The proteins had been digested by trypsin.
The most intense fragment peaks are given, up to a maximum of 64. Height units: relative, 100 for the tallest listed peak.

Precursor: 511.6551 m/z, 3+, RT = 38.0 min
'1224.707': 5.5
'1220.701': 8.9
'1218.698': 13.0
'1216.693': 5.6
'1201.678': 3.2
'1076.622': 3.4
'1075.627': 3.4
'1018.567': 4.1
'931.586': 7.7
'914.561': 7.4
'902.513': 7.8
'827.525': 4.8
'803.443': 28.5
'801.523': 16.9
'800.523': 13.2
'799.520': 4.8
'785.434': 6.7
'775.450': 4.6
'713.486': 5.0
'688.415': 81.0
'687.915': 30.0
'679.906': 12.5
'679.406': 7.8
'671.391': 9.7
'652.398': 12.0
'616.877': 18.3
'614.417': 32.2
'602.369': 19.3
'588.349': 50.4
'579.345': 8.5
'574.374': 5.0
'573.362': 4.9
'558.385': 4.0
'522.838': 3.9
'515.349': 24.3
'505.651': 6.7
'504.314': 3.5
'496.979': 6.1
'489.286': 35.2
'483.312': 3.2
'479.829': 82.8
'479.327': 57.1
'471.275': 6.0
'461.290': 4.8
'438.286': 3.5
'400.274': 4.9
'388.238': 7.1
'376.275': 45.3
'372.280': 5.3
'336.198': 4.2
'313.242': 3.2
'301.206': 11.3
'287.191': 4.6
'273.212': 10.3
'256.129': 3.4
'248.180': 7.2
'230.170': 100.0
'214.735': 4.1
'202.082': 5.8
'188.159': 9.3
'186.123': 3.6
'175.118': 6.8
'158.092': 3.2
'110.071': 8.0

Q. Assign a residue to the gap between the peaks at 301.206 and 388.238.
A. It works out to 87.032, which fits serine (S) (residue mass 87.032).

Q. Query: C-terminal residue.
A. K (lysine).

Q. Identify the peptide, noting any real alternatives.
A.
1) (tmt)-ASTISNVVRK(tmt)	confident

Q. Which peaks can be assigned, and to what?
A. tag ion at 230.170, a1 at 273.212, b1 at 301.206, y1 at 376.275, b2 at 388.238, a3 at 461.290, b3-H2O at 471.275, b3 at 489.286, precursor-H2O³⁺ at 505.651, y2-NH3 at 515.349, y7²⁺ at 522.838, y8²⁺ at 573.362, a4 at 574.374, b9²⁺ at 579.345, b4 at 602.369, y3-NH3 at 614.417, y9²⁺ at 616.877, b5-H2O at 671.391, y4-NH3 at 713.486, a6 at 775.450, b6-H2O at 785.434, b6 at 803.443, y5-NH3 at 827.525, b7 at 902.513, y6-NH3 at 914.561, y6 at 931.586